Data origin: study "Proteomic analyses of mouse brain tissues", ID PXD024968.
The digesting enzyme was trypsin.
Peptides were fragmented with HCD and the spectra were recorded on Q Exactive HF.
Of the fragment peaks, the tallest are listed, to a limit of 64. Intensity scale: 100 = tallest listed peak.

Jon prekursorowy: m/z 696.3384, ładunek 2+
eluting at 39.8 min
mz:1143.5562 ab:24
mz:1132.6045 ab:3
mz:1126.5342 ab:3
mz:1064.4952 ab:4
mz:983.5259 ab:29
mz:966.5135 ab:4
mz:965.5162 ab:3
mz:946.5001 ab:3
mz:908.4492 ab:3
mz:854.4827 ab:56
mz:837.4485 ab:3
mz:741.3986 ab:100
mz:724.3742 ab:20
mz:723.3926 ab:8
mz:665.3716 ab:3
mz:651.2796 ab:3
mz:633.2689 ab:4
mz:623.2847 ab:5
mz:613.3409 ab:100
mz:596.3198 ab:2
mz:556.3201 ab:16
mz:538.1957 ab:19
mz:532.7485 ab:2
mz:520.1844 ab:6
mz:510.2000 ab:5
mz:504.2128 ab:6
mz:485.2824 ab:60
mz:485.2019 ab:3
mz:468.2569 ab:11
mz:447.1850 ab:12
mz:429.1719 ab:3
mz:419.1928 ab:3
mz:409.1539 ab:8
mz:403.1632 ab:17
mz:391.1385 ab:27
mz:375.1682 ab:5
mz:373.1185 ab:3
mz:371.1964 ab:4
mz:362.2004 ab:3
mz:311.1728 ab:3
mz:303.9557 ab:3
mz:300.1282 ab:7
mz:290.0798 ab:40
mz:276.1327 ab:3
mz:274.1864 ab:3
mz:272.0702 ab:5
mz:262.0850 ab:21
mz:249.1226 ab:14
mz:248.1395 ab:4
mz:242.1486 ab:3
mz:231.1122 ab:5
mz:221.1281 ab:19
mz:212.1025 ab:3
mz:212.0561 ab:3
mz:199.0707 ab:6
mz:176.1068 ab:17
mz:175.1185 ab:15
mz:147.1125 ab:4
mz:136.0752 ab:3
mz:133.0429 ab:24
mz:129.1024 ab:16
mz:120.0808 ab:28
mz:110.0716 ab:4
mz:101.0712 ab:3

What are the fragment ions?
{"y1 +R": 175.1185, "y2 +V": 274.1864, "y4 +PN": 485.2824, "y5 +A": 556.3201, "y6 +G": 613.3409, "y7 +Q": 741.3986, "y8 +I": 854.4827, "y9 +E": 983.5259, "y10 +C(+57.02)": 1143.5562, "b2 +FT": 249.1226, "b3 +C(+57.02)": 409.1539, "b4 +E": 538.1957, "b5 +I": 651.2796, "y4-NH3": 468.2569, "y6-NH3": 596.3198, "y7-NH3": 724.3742, "y8-NH3": 837.4485, "y9-H2O": 965.5162, "y10-NH3": 1126.5342, "b2-H2O": 231.1122, "b3-H2O": 391.1385, "b4-H2O": 520.1844, "b5-H2O": 633.2689, "a2": 221.1281, "a4": 510.2000, "a5": 623.2847, "internal-PN": 212.1025, "internal-IQ": 242.1486, "internal-TC(+57.02)": 262.0850, "internal-C(+57.02)E-H2O": 272.0702, "internal-C(+57.02)E": 290.0798, "internal-PNV": 311.1728, "internal-C(+57.02)EI": 403.1632, "internal-TC(+57.02)EI": 504.2128, "Q immonium": 101.0712, "F immonium": 120.0808, "C(cam) immonium": 133.0429}

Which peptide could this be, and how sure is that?
* FTC(+57.02)EIQGAPNVR, 99%

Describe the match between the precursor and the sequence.
Computed m/z 696.3404, giving -2.9 ppm error.

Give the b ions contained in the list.
b2, b3, b4 and b5.

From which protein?
Titin (Ttn, A2ASS6), residues 4363 to 4374.